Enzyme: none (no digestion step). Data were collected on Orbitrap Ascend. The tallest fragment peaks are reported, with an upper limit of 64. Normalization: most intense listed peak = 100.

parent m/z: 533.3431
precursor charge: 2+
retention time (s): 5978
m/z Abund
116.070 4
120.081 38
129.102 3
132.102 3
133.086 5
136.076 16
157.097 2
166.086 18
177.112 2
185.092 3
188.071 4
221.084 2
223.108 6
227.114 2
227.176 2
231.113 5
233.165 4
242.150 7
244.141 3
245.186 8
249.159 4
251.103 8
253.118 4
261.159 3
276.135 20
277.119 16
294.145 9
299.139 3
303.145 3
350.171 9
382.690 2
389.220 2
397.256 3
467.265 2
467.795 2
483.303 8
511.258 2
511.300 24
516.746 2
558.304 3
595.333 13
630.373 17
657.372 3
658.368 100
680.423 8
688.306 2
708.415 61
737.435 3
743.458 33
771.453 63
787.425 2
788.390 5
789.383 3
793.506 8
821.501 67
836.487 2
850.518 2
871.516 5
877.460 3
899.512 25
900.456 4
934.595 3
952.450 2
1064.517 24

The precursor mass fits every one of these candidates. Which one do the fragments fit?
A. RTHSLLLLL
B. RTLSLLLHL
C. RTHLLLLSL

A
b and y ions matched to peaks: 6 for A, 3 for B and 3 for C.

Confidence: probable, 95%
Peak annotations:
* 132.102 = y1
* 227.176 = y2-H2O
* 245.186 = y2
* 467.795 = b8²⁺
* 595.333 = b5
* 680.423 = a6
* 708.415 = b6
* 793.506 = a7
* 821.501 = b7
Probably co-isolated: SRAPVFLQF (2+), giving y1 166.086, b2 244.141, y2 294.145, b5 511.300, b6 658.368, b7 771.453, b8 899.512